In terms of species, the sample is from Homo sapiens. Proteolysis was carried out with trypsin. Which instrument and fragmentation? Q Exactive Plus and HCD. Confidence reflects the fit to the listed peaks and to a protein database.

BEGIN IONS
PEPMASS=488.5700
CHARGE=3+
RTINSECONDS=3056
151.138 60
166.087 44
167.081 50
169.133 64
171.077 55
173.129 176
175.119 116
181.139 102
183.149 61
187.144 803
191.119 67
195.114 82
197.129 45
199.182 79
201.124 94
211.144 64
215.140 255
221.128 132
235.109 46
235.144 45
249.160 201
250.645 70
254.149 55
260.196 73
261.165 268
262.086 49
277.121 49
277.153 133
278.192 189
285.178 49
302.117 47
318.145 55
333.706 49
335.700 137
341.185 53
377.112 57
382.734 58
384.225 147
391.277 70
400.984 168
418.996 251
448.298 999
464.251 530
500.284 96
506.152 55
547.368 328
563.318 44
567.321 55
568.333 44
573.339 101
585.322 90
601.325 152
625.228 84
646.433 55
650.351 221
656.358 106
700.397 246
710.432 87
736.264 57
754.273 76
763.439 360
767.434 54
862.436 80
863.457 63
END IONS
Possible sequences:
1. TFNM[Oxidation]DEYVGLPR[Label:13C(6)] (0.99)
Modifications: oxidation on M4 and a heavy SILAC label on R12; Chemical formula: C58[13C]6H96N16O21S; Mass error: +1.6 ppm; Matched intensity: 28%; Cleavages seen: 7 of 11; Precursor neutral mass: 1462.688 Da
Fragment ions: 181.14 [y(1)], 221.13 [a(2)], 261.17 [y(2)-NH3], 278.19 [y(2)], 377.11 [NM[Oxidation]D internal], 391.28 [y(3)], 448.30 [y(4)], 547.37 [y(5)], 625.23 [b(5)], 710.43 [y(6)], 736.26 [b(6)-H2O], 754.27 [b(6)]